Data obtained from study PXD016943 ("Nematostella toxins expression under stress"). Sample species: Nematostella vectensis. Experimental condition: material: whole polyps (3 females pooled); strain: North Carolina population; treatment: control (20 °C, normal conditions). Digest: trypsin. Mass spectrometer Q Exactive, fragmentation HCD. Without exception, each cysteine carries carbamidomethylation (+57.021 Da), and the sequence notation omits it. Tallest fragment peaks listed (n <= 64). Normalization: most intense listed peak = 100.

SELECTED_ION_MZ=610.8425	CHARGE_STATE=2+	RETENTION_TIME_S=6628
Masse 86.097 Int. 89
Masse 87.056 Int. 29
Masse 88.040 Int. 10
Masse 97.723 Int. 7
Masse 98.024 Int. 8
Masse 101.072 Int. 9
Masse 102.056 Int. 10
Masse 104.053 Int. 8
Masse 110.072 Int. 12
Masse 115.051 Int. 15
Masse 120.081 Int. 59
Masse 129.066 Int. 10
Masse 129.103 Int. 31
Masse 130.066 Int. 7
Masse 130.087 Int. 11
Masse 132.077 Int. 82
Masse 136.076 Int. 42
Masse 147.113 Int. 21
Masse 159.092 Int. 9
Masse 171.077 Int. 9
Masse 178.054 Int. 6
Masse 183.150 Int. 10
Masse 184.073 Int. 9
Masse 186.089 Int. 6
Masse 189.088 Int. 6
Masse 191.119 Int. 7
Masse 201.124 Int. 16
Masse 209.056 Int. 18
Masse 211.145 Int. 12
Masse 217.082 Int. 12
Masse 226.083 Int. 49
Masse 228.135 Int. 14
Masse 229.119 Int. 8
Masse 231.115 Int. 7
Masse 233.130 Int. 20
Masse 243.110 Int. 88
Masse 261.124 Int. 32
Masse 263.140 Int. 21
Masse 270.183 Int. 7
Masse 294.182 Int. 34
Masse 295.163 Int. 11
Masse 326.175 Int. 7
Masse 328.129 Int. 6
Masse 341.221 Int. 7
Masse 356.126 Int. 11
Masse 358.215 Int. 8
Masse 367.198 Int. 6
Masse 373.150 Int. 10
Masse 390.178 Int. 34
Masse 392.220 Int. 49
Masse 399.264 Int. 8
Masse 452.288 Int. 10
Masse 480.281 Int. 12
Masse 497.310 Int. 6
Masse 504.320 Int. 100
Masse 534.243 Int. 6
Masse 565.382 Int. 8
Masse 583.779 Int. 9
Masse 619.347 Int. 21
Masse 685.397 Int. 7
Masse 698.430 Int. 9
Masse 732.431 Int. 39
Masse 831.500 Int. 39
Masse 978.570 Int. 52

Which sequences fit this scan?
NQFVLDPIFK (99%)

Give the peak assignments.
  86.097 imm. L/I
  87.056 a_1
  88.040 imm. D
  101.072 imm. Q
  120.081 imm. F
  129.103 y_1-H2O
  130.087 y_1-NH3
  147.113 y_1
  183.150 internal PI-CO
  201.124 internal LD-CO
  211.145 internal PI
  226.083 b_2-NH3
  229.119 internal LD
  243.110 b_2
  294.182 y_2
  326.175 internal LDP
  358.215 internal PIF
  373.150 b_3-NH3
  390.178 b_3
  504.320 y_4
  619.347 y_5
  732.431 y_6
  831.500 y_7
  978.570 y_8

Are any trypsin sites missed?
No missed cleavages.